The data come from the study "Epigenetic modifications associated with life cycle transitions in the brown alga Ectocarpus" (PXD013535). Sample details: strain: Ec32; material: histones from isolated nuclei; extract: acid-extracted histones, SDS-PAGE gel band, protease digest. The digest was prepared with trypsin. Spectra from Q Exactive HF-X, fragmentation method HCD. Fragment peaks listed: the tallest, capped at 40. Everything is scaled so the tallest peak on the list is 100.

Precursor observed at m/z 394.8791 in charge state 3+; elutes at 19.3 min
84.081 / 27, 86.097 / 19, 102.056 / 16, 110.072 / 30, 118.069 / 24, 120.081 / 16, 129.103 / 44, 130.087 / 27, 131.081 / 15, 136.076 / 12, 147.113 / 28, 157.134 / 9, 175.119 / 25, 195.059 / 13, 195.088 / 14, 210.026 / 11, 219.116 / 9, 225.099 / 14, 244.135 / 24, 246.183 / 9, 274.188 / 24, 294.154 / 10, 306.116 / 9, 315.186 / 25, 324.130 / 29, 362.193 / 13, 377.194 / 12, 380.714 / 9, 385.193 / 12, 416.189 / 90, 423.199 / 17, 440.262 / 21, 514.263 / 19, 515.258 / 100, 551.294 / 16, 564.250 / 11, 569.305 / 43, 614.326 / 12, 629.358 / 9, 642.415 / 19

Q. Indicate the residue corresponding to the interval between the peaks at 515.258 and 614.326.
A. The spacing of 99.068 matches valine (V), whose residue mass is 99.068.

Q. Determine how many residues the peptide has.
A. The peptide is 11 residues long.

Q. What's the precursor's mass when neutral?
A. Multiplying (m/z − 1.00728) by 3 gives a neutral mass of 1181.615 Da.

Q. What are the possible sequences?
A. SRGDVVEGHVK - very high, 99%

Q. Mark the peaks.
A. 147.113 y1 | 246.183 y2 | 440.262 y4 | 569.305 y5 | 416.189 b4 | 515.258 b5 | 614.326 b6 | 129.103 y1-18 | 130.087 y1-17 | 551.294 y5-18 | 195.088 int. GH | 294.154 int. GHV | 324.130 int. EGH | 423.199 int. VEGH | 84.081 immonium K-17 | 102.056 immonium E | 110.072 immonium H